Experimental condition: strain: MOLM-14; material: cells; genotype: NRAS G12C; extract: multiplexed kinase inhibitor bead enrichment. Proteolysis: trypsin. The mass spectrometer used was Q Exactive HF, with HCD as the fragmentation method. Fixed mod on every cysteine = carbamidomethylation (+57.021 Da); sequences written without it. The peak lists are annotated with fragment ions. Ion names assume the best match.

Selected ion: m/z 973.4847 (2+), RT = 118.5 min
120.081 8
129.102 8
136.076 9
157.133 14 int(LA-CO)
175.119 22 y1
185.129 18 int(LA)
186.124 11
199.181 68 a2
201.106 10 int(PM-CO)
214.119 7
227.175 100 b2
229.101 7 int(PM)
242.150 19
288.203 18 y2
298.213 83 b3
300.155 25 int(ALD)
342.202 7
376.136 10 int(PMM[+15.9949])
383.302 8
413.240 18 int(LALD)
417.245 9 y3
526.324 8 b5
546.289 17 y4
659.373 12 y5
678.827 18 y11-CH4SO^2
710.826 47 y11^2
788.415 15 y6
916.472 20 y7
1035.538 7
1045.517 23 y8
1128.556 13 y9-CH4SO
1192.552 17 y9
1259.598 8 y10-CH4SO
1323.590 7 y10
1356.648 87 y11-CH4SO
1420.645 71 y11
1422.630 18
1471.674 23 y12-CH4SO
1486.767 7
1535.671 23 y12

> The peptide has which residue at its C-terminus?
Arginine, symbol R.

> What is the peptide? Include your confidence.
* LLALDPMM[+15.9949]EQEIEEIR (95%)

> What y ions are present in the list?
y1, y2, y3, y4, y5, y6, y7, y8, y9, y10, y11 and y12.

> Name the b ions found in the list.
b2, b3 and b5.